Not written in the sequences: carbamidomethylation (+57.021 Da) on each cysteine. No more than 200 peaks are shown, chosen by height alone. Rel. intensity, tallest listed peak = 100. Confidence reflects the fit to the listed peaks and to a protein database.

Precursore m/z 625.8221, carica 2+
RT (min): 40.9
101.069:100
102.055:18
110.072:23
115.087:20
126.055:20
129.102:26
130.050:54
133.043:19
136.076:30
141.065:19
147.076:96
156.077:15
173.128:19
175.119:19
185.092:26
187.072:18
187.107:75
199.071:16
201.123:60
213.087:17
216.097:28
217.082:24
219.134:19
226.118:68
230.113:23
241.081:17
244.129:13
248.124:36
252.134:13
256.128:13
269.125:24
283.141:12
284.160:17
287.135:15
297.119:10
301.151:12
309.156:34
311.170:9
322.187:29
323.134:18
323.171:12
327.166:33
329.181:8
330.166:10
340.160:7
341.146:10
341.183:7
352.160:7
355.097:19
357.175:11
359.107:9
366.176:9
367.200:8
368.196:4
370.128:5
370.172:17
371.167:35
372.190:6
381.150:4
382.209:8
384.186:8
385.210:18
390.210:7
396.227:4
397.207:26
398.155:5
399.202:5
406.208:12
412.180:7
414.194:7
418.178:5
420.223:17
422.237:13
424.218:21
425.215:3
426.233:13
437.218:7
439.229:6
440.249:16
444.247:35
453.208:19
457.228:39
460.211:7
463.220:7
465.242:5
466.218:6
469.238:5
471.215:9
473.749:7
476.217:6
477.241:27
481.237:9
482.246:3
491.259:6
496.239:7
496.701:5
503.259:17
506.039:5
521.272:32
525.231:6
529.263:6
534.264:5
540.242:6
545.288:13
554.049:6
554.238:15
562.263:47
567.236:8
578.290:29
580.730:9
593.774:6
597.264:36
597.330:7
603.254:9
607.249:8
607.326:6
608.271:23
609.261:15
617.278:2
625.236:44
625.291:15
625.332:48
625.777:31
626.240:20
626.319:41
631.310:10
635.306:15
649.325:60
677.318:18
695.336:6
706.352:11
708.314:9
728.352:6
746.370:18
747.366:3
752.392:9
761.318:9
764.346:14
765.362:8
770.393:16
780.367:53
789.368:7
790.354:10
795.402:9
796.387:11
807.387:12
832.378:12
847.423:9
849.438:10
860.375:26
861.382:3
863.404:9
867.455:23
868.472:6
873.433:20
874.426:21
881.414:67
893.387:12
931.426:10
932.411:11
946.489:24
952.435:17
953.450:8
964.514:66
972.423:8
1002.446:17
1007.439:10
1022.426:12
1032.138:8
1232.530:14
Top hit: ASQPPPQTPQTV, probability 0.99
Elemental formula: C54H87N15O19 | Calculated monoisotopic mass: 1249.6303 Da | Error: -0.5 ppm | Explained intensity: 18% | Cleavages seen: 7 of 11 | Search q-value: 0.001 | Protein match: Large proline-rich protein BAG6 (Bag6, Q9Z1R2) | Location: 193-204 | Residues whose order the peaks leave open: A1-Q3, P9-Q10, T11-V12
Peak labels: 101.069 = immonium Q, 964.514 = y9, 201.123 = y2-18, 444.247 = y4, 578.290 = b6, 946.489 = y9-18, 269.125 = b3-18, 867.455 = y8, 141.065 = b2-18, 219.134 = y2, 770.393 = y7, 287.135 = b3, 545.288 = y5, 426.233 = y4-18, 807.387 = b8, 706.352 = b7, 849.438 = y8-18, 330.166 = y3-17, 752.392 = y7-18, 366.176 = b4-18, 481.237 = b5, 384.186 = b4, 329.181 = y3-18

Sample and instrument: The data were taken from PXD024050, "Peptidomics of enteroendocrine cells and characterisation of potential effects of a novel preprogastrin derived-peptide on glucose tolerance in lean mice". Material from Mus musculus was analysed. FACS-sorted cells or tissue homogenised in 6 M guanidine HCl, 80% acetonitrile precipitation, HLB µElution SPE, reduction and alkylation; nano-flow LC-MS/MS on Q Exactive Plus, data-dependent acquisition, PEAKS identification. Which protease was used? None; the peptides were measured undigested.